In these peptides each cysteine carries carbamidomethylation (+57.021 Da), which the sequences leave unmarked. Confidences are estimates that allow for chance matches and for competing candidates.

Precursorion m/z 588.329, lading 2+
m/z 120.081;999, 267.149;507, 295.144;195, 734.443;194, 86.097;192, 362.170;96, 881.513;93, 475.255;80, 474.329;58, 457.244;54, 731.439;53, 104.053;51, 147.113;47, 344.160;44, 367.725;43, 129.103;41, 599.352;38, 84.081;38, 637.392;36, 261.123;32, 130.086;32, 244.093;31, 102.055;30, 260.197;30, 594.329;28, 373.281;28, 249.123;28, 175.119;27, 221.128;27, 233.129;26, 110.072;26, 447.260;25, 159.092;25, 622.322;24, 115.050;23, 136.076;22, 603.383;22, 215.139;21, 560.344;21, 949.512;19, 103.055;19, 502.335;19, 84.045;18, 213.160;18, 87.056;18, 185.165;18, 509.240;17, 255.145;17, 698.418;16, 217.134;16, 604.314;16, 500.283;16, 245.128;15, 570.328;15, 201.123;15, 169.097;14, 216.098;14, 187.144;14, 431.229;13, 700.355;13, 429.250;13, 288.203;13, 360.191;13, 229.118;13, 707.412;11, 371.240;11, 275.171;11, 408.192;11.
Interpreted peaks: y1 +K (147.113), y2 +I (260.197), y3 +L (373.281), y4 +T (474.329), y5 +Y (637.392), y6 +P (734.443), y6 2+ (367.725), y7 +F (881.513), b2 +FF (295.144), y1-H2O (129.103), y1-NH3 (130.086), a2 (267.149), int TL-CO (187.144), int TL (215.139), int FP-CO (217.134), int PY-CO (233.129), int FP (245.128), int PY (261.123), int PYT-H2O (344.160), int PYT (362.170), int FPY (408.192), int PYTL (475.255), int FPYT (509.240), immonium K-NH3 (84.081), immonium L/I (86.097), immonium F (120.081), immonium Y (136.076)
Rank 1: FFFPYTLIK (confident, 99%)
Modified residues: none
Elemental formula: C63H86N10O12
Monoisotopic mass: 1174.6427 Da
Share of listed intensity explained: 77%
Bond coverage: 7 of 8
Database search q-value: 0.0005
Organism: Dicentrarchus labrax
Order not shown by the fragments: none

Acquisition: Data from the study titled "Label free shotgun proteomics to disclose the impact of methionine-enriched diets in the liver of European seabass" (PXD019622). The analysed material came from Dicentrarchus labrax. The sample: material: liver; time: 85 days of feeding. Protein digestion was performed with trypsin. Spectra were acquired on Q Exactive.